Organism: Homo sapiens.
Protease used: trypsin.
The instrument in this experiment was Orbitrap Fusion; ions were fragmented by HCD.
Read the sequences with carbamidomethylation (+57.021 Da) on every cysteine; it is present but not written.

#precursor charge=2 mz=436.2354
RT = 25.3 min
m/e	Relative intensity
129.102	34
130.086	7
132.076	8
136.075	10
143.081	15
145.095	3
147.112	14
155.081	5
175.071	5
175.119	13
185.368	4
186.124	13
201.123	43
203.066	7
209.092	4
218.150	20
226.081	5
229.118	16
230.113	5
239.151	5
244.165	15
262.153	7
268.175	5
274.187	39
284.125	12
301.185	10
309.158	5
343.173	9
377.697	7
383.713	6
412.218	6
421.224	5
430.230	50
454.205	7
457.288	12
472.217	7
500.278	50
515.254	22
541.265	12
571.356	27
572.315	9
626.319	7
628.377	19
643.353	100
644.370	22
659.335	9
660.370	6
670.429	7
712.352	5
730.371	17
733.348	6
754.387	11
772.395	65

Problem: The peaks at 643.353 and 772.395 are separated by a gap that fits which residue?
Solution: With a residue mass of 129.043, glutamate (E) matches the gap of 129.042.

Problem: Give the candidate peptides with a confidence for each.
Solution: VEADRPGK
Est. probability: 0.99

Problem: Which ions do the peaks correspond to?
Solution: 643.353 -> y6; 772.395 -> y7; 201.123 -> a2; 129.102 -> y1-H2O; 229.118 -> b2; 147.112 -> y1; 186.124 -> y2-H2O; 457.288 -> y4; 754.387 -> y7-H2O; 301.185 -> y3; 572.315 -> y5; 343.173 -> int ADR; 130.086 -> y1-NH3; 472.217 -> int EADR; 377.697 -> y7-H2O^2+

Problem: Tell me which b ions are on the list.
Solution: b2.

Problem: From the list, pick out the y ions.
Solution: y1, y3, y4, y5, y6 and y7.